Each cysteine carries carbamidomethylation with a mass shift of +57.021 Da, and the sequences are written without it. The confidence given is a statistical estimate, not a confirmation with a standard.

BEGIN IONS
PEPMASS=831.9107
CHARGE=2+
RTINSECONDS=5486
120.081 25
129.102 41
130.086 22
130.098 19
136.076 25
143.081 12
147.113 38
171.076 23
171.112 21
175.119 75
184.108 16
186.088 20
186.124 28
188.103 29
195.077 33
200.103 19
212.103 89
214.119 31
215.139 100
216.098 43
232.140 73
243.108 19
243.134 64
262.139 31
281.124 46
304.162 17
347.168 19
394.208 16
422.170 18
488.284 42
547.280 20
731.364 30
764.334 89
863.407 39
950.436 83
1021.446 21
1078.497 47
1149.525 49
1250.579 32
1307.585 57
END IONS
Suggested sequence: EILGTAQSVGCSIDGR
Confidence in the match: 99%
Modified residues: only the fixed ones
Molecular formula: C67H115N21O26S
Calculated mass: 1661.8043 Da
Error: +1.5 ppm
Matched intensity: 56%
Protein: Large ribosomal subunit protein uL11 (RPL12, H0YWU1)
Organism: Taeniopygia guttata
Observed mass: 1661.807 Da
Stretches of unproven order: E1-I2, G10-C11, S12-I13
Peak identities: 171.112 [int. LG], 175.119 [y(1)], 188.103 [int. QS-CO], 200.103 [int. AQ], 215.139 [a(2)], 216.098 [int. QS], 232.140 [y(2)], 243.134 [b(2)], 347.168 [y(3)], 547.280 [y(5)], 764.334 [y(7)], 863.407 [y(8)], 950.436 [y(9)], 1078.497 [y(10)], 1149.525 [y(11)], 1250.579 [y(12)], 1307.585 [y(13)]

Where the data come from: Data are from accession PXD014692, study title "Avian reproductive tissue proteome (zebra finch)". Sample species: Taeniopygia guttata. Gonads dounced in RIPA buffer, 150 µg protein run on NuPAGE gel, 4 molecular-weight fractions per sample, in-gel trypsin digestion, StageTip desalting; EASY-nLC 1200 C18 215-min gradient, Q Exactive HF Top20 DDA, MaxQuant LFQ. Sample details: run type: fraction series; extract: RIPA buffer protein extract, SDS-PAGE in-gel tryptic digest. Proteins were cut into peptides with trypsin. Fragment ions were generated by HCD.